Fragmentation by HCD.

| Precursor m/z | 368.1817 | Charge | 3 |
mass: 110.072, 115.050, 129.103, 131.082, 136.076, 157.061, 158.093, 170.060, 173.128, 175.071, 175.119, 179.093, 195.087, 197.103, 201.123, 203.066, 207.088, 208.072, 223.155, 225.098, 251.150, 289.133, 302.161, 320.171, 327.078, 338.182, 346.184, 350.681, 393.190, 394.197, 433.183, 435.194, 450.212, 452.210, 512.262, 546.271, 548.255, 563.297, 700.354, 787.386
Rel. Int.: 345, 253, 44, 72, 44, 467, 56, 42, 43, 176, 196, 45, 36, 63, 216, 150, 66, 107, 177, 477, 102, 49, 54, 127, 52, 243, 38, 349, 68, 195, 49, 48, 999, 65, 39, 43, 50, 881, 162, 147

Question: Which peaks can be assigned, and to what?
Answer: 175.119 is y(1) | 393.190 is y(3) | 450.212 is y(4) | 563.297 is y(5) | 700.354 is y(6) | 350.681 is y(6)(2+) | 787.386 is y(7) | 394.197 is y(7)(2+) | 203.066 is b(2) | 158.093 is y(1)-NH3 | 289.133 is y(2)-NH3 | 433.183 is y(4)-NH3 | 546.271 is y(5)-NH3 | 175.071 is a(2) | 173.128 is int. IS-CO | 197.103 is int. SH-CO | 201.123 is int. IS | 207.088 is int. SH-H2O | 223.155 is int. HI-CO | 225.098 is int. SH | 251.150 is int. HI | 320.171 is int. ISH-H2O | 338.182 is int. ISH | 110.072 is immonium H

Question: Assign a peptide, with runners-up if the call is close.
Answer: SDISHIGSMR
Confidence: 99%

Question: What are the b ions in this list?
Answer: b2.

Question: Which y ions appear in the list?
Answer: y1, y3, y4, y5, y6 and y7.

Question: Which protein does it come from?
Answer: Core histone macro-H2A.2 (MACROH2A2, Q9P0M6), residues 202 to 211.